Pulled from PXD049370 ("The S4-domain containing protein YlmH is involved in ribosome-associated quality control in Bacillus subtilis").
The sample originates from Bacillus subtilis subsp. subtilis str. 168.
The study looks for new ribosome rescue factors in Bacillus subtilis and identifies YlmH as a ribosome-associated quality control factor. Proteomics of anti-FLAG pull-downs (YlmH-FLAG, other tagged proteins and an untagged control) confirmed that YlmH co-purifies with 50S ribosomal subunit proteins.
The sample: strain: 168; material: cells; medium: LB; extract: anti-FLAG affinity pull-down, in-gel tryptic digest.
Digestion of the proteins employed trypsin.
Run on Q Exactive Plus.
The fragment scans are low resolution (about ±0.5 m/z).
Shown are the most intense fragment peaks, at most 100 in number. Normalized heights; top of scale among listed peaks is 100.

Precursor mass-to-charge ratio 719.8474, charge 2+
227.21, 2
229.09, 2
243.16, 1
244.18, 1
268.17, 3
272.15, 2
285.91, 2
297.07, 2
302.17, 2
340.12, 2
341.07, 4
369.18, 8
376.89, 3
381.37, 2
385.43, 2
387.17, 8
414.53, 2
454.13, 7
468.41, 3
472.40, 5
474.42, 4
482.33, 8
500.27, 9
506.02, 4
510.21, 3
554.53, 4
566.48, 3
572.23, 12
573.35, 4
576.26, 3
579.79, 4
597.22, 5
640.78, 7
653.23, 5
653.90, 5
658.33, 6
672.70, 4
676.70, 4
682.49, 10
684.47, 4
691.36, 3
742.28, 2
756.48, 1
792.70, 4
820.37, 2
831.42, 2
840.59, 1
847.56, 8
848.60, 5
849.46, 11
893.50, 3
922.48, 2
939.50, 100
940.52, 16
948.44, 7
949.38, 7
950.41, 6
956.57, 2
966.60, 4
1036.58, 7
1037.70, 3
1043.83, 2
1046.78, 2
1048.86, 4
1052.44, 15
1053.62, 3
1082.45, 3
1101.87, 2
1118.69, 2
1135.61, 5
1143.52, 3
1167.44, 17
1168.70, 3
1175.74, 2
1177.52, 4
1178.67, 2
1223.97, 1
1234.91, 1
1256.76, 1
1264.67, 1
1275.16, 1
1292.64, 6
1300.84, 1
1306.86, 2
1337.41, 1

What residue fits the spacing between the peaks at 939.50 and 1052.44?
Gap 112.94: leucine or isoleucine (L/I), residue mass 113.08.

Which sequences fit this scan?
TGIDLPNEMTGYK [99%]

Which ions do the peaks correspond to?
  369.18 b4-H2O
  387.17 b4
  468.41 y4
  472.40 a5
  482.33 b5-H2O
  500.27 b5
  597.22 b6
  640.78 y11++
  922.48 y8-NH3
  939.50 y8
  940.52 y8 isotope
  1052.44 y9
  1053.62 y9 isotope
  1167.44 y10
  1292.64 b12